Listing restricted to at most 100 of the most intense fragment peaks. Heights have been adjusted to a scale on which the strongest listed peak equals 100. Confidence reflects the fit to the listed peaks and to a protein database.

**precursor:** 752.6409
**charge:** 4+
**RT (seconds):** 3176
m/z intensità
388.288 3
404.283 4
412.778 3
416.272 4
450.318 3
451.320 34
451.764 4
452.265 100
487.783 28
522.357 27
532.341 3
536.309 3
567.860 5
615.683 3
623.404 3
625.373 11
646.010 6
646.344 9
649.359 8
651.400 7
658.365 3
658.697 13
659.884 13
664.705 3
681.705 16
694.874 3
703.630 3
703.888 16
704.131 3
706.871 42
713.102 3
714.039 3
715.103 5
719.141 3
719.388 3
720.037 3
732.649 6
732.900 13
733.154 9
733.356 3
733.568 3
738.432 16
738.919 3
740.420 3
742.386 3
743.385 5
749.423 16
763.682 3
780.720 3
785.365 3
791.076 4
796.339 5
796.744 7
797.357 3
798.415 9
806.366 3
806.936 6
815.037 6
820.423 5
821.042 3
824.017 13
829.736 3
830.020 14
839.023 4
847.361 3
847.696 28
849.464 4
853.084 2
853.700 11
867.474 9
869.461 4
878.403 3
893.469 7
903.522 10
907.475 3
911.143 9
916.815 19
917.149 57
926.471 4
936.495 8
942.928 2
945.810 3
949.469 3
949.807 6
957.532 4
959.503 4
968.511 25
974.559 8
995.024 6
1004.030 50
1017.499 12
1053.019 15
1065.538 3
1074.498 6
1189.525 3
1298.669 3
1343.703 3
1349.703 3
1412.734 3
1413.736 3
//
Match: [TMTpro]-VVREDAPPEDK[TMTpro]ES[Phospho]ESEAK[TMTpro]
Probability: 0.99
Elemental formula: C107[13C]21H211N26[15N]6O47P; Calculated monoisotopic mass: 3006.5369 Da; Precursor mass error: -0.8 ppm; Explained intensity: 51%; Backbone bonds with an ion: 13 of 17; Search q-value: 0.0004; From protein: Phosphatidate cytidylyltransferase 2 (Cds2, Q99L43); Precursor neutral mass: 3006.534 Da; Stretches of unproven order: V2-D5, P8-E9
What each peak is: b1 at 404.283, y1 at 451.320, b5^2 at 452.265, b6^2 at 487.783, y2 at 522.357, b7^2 at 536.309, b11^3 at 615.683, b9^2 at 649.359, y3 at 651.400, b12^3 at 658.697, b10^2 at 706.871, y4 at 738.432, y8-H3PO4^2 at 749.423, y8^2 at 798.415, y9-H3PO4^2 at 806.936, y5-H2O at 849.464, b17^3 at 853.084, y5 at 867.474, b5 at 903.522, y6-H3PO4 at 936.495, b6-NH3 at 957.532, y12-H3PO4^2 at 968.511, b6 at 974.559, y13-H3PO4^2 at 1004.030, y12^2 at 1017.499, y13^2 at 1053.019, y7-H3PO4 at 1065.538, b10 at 1412.734, b10+i at 1413.736

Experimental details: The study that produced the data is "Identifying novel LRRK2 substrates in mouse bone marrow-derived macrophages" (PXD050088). Source organism: Mus musculus. Sample details: material: bone marrow-derived macrophages. The protease used was trypsin. Fragmentation was carried out by CID, with Orbitrap Eclipse as the instrument.